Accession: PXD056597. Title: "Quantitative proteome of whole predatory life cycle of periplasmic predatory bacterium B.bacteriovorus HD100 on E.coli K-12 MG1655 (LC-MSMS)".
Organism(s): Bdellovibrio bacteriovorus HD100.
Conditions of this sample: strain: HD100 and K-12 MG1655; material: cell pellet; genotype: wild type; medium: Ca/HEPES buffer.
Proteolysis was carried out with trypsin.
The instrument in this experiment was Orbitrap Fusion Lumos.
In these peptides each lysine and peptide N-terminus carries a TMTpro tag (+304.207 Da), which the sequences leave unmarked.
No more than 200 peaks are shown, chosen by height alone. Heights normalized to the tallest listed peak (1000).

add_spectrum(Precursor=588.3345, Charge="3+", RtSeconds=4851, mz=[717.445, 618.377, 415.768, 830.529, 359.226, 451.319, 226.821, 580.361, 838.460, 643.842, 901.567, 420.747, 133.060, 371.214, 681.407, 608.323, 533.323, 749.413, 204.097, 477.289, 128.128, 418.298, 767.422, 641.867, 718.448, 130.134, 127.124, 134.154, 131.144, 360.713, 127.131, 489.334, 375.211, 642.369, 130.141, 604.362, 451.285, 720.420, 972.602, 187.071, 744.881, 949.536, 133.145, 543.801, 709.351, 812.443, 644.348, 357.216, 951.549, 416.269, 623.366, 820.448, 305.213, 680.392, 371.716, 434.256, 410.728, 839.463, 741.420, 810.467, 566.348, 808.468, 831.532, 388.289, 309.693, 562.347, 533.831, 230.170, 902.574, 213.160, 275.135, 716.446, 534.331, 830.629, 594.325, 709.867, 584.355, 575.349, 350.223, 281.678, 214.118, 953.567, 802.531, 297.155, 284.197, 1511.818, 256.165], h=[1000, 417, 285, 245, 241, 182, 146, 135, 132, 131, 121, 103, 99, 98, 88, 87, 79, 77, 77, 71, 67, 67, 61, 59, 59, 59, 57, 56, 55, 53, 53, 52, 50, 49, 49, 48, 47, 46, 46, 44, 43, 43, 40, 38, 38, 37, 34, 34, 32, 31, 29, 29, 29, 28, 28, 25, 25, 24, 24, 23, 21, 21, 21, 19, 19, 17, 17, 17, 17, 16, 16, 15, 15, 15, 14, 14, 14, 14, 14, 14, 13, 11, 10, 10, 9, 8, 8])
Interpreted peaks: reporter at 127.12, reporter at 127.13, reporter at 128.13, reporter at 130.13, reporter at 130.14, reporter at 131.14, reporter at 133.15, reporter at 134.15, y2-18^2 at 281.68, cleaved tag at 305.21, b1 at 434.26, y1 at 451.32, b2 at 533.32, b2 M+1 at 534.33, y2-18 at 562.35, y2 at 580.36, b3 at 680.39, y3 at 681.41, b4-18 at 749.41, b4 at 767.42, a5 at 810.47, y4 at 812.44, b5-18 at 820.45, b5 at 838.46, b5 M+1 at 839.46, b6 at 951.55
Plausible peptides:
- EVFSAIMTEK, secure
Elemental formula: C67[13C]14H133N13[15N]4O23S
Precursor mass error: -0.9 ppm
Share of listed intensity explained: 25%
Bonds covered: 9 of 9
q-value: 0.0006
Measured neutral mass: 1761.982 Da
Order not fixed by the main ion series: none